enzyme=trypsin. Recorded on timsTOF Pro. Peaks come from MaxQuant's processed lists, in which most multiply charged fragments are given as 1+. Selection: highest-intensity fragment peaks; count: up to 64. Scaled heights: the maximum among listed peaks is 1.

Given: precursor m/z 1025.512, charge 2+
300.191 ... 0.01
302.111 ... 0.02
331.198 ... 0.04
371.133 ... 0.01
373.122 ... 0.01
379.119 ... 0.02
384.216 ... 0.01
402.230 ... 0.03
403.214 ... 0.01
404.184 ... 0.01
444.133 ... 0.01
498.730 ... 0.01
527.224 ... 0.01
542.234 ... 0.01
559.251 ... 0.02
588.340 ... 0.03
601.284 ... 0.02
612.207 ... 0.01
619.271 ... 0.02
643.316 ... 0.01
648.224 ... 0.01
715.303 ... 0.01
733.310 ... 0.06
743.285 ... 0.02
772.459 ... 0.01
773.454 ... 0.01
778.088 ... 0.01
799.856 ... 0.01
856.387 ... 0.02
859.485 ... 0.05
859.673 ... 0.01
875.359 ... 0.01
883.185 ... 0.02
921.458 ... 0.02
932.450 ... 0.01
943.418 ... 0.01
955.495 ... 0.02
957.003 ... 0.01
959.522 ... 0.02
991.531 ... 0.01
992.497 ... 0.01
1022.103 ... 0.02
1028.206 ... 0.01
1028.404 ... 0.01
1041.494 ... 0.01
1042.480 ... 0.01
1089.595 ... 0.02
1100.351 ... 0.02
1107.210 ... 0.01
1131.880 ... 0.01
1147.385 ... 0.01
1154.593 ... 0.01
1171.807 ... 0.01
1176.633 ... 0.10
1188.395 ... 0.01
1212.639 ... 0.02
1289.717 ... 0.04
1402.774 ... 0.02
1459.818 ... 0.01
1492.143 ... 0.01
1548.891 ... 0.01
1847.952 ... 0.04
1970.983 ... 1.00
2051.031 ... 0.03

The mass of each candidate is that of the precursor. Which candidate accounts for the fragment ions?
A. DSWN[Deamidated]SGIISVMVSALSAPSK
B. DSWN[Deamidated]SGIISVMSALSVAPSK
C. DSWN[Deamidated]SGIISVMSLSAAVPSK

B

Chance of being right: 0.95
Fragment annotation:
ion	m/z
y12	1176.633
y9	859.485
y3	331.198
y13	1289.717
y18	1847.952
y6	588.340
y4	402.230
b8-H2O	856.387
y14	1402.774
y11	1089.595
b10-H2O	1042.480
b3-H2O	371.133
y8	772.459
b9-H2O	943.418
y15	1459.818
internal-ISV	300.191
b6	648.224